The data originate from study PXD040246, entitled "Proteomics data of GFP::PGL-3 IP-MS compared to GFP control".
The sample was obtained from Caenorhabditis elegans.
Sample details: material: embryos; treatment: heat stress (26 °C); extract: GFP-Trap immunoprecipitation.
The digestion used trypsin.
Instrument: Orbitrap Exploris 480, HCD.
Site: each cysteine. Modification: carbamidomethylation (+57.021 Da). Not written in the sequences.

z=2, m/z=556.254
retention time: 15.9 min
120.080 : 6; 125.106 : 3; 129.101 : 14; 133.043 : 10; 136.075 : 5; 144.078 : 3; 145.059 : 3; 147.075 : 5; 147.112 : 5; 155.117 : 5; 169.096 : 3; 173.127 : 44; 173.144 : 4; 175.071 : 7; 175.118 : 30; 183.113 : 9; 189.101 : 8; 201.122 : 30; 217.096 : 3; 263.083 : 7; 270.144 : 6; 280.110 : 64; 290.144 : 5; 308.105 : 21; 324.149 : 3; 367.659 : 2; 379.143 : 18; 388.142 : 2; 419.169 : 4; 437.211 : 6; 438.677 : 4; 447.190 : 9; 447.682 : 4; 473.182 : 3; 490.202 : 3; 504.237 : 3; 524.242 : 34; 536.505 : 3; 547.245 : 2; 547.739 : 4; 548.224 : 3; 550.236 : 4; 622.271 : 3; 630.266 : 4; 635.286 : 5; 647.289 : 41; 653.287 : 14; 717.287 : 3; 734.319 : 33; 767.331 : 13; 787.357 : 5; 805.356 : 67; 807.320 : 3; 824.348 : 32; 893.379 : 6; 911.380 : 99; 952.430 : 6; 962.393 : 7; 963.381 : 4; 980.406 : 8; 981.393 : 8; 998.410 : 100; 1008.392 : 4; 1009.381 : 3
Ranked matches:
1. ISSGNESFDR (confidence 0.99)
Modified residues: none | Intensity explained: 55% | Bonds covered: 9 of 9 | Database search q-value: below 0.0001 | Protein: Protein sepa-1 (sepa-1, G5EC37) | Location: 191-200 | Organism: Caenorhabditis elegans | Precursor neutral mass: 1110.493 Da
Annotation: y(9) = 998.410, y(8) = 911.380, a(2) = 173.127, y(4) = 524.242, y(7) = 824.348, y(1) = 175.118, b(2) = 201.122, y(5) = 653.287, y(6) = 767.331, b(2)-H2O = 183.113, y(8)-H2O(2+) = 447.190, y(9)-NH3 = 981.393, y(9)-H2O = 980.406, internal SS = 175.071, F immonium = 120.080, y(3) = 437.211, b(3)-H2O = 270.144, internal SS-CO = 147.075, y(2) = 290.144, y(8)-NH3(2+) = 447.682, parent-NH3(2+) = 547.739, internal SG = 145.059, y(7)-NH3 = 807.320, internal SGNE = 388.142, parent-H2O(2+) = 547.245